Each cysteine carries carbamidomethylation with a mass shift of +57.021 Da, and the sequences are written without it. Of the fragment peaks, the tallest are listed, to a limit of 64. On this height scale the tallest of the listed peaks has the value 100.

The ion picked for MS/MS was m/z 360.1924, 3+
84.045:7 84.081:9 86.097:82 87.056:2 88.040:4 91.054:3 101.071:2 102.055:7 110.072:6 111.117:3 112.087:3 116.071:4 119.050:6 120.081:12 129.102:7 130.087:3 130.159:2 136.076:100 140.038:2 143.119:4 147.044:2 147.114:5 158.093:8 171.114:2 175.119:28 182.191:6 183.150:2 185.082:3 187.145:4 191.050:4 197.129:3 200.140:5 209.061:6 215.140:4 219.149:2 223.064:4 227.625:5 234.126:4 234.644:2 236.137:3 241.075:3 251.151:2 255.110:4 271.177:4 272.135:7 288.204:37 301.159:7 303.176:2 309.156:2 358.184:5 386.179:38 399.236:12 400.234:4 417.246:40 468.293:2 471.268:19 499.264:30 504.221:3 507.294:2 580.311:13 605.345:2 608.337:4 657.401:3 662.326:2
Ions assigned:
  84.05 immonium E-H2O
  86.10 immonium L/I
  87.06 immonium N
  88.04 a(1)
  102.06 immonium E
  112.09 immonium R-NH3
  136.08 immonium Y
  158.09 y(1)-NH3
  175.12 y(1)
  185.08 b(3)-NH3++
  255.11 b(2)-NH3
  271.18 y(2)-NH3
  272.14 b(2)
  288.20 y(2)
  358.18 a(3)
  386.18 b(3)
  399.24 y(3)-H2O
  417.25 y(3)
  471.27 a(4)
  499.26 b(4)
  580.31 y(4)
  662.33 b(5)
Possible sequences:
1. DRNLYELR (0.99)
Modified residues: none
Intensity explained: 74%
Cleavages seen: 6 of 7
Order not fixed by the main ion series: D1-R2

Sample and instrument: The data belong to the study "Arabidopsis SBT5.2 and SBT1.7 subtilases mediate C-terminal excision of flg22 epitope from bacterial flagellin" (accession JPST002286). The sample: organism: Arabidopsis thaliana; strain: Columbia; material: submerged culture medium; genotype: wild type; medium: B5 liquid medium with 1% sucrose; extract: Lys-C/trypsin digest. enzyme=trypsin. Fragmentation by HCD; spectra measured on Q Exactive.